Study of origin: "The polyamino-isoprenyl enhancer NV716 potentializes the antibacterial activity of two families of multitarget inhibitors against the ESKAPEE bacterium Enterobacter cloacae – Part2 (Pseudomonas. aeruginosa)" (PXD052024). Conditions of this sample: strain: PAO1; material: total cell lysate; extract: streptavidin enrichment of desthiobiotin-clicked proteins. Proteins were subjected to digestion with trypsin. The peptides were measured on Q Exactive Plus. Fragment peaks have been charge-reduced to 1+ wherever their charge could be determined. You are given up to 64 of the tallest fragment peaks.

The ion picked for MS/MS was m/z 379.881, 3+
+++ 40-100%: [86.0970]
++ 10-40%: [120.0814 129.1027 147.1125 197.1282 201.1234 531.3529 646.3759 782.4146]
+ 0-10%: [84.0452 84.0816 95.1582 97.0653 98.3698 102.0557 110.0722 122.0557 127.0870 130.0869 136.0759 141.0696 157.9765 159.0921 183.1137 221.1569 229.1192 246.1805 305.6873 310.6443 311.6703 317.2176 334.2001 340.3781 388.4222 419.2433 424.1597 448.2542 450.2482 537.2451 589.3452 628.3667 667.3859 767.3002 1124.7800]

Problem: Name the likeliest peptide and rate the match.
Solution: ELLDGHNLVK (99%)

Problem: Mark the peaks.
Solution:
mz,ion
84.0452,immonium E-18
84.0816,immonium K-17
86.0970,immonium L/I
102.0557,a1
110.0722,immonium H
129.1027,y1-18
130.0869,y1-17
147.1125,y1
201.1234,int LD-28
229.1192,int LD
246.1805,y2
305.6873,y5^2
334.2001,y6^2
424.1597,int DGHN
448.2542,y8^2
667.3859,y6
782.4146,y7

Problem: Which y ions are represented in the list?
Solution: y1, y2, y5, y6, y7 and y8.

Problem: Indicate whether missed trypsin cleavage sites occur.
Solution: Zero.

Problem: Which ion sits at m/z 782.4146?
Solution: The m/z 782.4146 peak is y7, meaning the last 7 residues (DGHNLVK), charge 1+.